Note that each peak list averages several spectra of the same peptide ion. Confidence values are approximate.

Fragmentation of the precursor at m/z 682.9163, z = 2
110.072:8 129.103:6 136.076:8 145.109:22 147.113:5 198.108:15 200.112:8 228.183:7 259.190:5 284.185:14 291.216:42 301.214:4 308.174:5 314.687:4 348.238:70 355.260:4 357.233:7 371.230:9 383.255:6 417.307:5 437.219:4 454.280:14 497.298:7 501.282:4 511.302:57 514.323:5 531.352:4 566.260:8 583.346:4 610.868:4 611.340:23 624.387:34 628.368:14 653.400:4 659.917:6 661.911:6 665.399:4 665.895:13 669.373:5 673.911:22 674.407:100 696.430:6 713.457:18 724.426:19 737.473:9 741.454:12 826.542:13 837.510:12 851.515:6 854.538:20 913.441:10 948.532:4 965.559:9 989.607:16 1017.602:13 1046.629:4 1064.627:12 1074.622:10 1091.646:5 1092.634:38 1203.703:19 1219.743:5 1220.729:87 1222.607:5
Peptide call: [+144.1021]-RVNNILYGK[+144.1021]
Chance of being right: 0.99
Not ruled out: none
From protein: Inositol-3-phosphate synthase 1 (INO1, Q8I3Y8); Residues the ladder does not order: none
Fragment assignments:
136.076: Y immonium
145.109: cleaved tag
291.216: y1
301.214: b1
314.687: b4(2+)
348.238: y2
371.230: b5(2+)
383.255: b2-NH3
497.298: b3-NH3
511.302: y3
514.323: b3
611.340: b4-NH3
624.387: y4
628.368: b4
673.911: prec-H2O(2+)
674.407: prec-NH3(2+)
713.457: a5
724.426: b5-NH3
737.473: y5
741.454: b5
826.542: a6
837.510: b6-NH3
851.515: y6
854.538: b6
948.532: y7-NH3
965.559: y7
989.607: a7
1017.602: b7
1046.629: a8
1064.627: y8
1074.622: b8

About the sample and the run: Material from Plasmodium falciparum was analysed. Fragmentation by HCD.